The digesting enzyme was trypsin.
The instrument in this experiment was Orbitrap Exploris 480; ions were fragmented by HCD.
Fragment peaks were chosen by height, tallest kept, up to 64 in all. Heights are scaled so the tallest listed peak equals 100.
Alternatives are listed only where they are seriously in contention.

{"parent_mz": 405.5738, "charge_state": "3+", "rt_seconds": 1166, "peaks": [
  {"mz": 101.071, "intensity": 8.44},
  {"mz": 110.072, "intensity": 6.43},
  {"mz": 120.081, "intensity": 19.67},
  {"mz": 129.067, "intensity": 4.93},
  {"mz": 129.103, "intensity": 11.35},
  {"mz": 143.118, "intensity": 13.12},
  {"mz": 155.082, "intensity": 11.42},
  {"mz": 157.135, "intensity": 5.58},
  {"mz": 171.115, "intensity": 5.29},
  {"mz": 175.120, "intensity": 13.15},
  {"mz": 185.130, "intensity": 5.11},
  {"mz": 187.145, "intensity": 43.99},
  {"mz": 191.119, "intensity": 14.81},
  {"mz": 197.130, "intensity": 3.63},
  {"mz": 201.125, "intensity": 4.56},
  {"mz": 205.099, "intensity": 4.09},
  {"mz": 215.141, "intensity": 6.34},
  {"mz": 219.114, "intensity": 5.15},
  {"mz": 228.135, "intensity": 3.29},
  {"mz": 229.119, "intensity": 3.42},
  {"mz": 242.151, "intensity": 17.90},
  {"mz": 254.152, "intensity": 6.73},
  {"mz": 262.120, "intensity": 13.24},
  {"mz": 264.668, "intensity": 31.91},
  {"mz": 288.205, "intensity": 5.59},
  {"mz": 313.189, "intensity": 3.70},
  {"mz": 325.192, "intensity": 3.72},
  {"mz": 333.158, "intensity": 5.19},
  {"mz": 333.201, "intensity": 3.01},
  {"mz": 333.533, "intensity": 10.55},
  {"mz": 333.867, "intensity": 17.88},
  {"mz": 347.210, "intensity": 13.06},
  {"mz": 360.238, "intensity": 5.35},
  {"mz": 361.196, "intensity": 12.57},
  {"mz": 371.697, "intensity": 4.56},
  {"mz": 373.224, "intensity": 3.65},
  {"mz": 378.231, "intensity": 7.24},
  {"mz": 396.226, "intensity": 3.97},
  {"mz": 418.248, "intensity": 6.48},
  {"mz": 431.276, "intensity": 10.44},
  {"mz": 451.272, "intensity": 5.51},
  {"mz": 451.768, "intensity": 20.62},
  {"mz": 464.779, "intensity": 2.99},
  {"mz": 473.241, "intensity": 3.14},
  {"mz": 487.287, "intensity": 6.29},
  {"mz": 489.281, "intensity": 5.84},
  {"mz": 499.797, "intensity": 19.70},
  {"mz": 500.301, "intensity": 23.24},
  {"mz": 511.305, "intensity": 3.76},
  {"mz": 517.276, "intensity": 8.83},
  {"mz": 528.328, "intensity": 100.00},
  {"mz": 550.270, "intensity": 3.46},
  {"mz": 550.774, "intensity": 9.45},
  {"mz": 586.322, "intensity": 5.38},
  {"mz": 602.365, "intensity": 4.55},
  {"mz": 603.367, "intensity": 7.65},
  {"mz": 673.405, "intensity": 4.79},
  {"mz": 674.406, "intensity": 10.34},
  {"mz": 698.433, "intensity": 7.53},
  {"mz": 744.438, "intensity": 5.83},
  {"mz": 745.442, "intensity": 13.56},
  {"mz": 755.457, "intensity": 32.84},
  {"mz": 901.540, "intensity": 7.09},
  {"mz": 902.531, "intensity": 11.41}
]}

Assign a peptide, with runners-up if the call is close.
AGLAFGGIPAGKR
ID confidence: 99%
Close rivals: none

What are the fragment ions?
a2	101.071
imm(F)	120.081
b2	129.067
GL-CO internal	143.118
LA-CO internal	157.135
GL internal	171.115
y1	175.120
LA internal	185.130
AF-CO internal	191.119
FG internal	205.099
AF internal	219.114
GGI internal	228.135
b3	242.151
FGG internal	262.120
y5++	264.668
b4	313.189
y10+++	325.192
AFGG internal	333.158
y3	360.238
y8++	378.231
y4	431.276
y9++	451.768
y10++	487.287
y5-NH3	511.305
b6	517.276
y5	528.328
y7	698.433
y8	755.457
y9	902.531
Probable co-eluting peptide: TLPGVAALKDRA (3+), giving b2 215.141, y4 489.281, y5 602.365, y6 673.405, y7 744.438